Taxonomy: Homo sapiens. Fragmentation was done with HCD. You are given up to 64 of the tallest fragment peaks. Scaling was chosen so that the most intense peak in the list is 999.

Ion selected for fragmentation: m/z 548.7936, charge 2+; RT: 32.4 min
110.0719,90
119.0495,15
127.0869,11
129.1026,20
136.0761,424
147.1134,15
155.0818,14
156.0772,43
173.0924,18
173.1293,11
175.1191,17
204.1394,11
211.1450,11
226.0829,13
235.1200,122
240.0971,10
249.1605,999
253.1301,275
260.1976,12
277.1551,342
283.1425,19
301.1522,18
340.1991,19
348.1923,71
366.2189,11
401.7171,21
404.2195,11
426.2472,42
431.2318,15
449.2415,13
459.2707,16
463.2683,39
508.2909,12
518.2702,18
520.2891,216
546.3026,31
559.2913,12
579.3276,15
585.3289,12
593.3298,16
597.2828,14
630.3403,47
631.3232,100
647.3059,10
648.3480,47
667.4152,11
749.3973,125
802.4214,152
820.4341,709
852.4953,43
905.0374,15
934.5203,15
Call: YIATQGPLPH
Probability correct: 99%
PTMs: none
Calculated mass: 1095.5713 Da
Backbone bonds with an ion: 8 of 9
Order not shown by the fragments: Y1-I2
Fragment annotation: 156.0772 [y1]; 253.1301 [y2]; 366.2189 [y3]; 463.2683 [y4]; 520.2891 [y5]; 648.3480 [y6]; 749.3973 [y7]; 820.4341 [y8]; 277.1551 [b2]; 348.1923 [b3]; 449.2415 [b4]; 235.1200 [y2-H2O]; 631.3232 [y6-NH3]; 802.4214 [y8-H2O]; 401.7171 [y8-H2O 2+]; 431.2318 [b4-H2O]; 559.2913 [b5-H2O]; 249.1605 [a2]; 127.0869 [int. GP-CO]; 155.0818 [int. GP]; 173.0924 [int. AT]; 211.1450 [int. PL]; 283.1425 [int. QGP]; 301.1522 [int. ATQ]; 110.0719 [imm(H)]; 136.0761 [imm(Y)]